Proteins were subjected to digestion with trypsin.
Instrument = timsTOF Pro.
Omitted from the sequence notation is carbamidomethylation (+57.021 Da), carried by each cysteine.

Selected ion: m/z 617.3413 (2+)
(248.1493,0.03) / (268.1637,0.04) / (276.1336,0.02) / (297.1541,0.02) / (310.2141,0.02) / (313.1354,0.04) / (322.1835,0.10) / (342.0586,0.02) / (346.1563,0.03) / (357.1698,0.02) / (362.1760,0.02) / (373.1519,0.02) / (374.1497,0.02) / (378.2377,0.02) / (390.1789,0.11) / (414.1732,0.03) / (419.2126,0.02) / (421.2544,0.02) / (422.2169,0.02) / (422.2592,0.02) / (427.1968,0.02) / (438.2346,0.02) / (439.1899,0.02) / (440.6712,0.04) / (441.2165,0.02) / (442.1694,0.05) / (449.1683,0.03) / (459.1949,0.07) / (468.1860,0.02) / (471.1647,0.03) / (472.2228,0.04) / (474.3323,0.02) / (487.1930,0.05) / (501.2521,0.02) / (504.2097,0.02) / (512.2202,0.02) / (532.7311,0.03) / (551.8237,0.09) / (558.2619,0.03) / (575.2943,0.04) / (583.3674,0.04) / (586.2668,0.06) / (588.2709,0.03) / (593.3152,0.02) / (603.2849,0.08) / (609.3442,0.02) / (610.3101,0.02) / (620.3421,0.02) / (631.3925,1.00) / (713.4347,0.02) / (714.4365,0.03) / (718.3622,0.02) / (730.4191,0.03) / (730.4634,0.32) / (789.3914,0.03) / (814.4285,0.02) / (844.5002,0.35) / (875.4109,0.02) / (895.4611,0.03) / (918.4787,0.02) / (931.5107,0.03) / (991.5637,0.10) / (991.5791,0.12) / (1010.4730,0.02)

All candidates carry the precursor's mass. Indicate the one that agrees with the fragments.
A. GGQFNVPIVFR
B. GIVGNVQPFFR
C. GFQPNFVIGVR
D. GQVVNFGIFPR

A

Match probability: 99%
Fragment annotation: {"322.1835": "y(2)", "421.2544": "y(3)", "631.3925": "y(5)", "730.4634": "y(6)", "844.5002": "y(7)", "991.5791": "y(8)", "390.1789": "b(4)", "603.2849": "b(6)", "713.4347": "y(6)-NH3", "373.1519": "b(4)-NH3", "487.1930": "b(5)-NH3", "586.2668": "b(6)-NH3", "895.4611": "b(9)-NH3", "575.2943": "a(6)", "276.1336": "internal-QF", "310.2141": "internal-VPI"}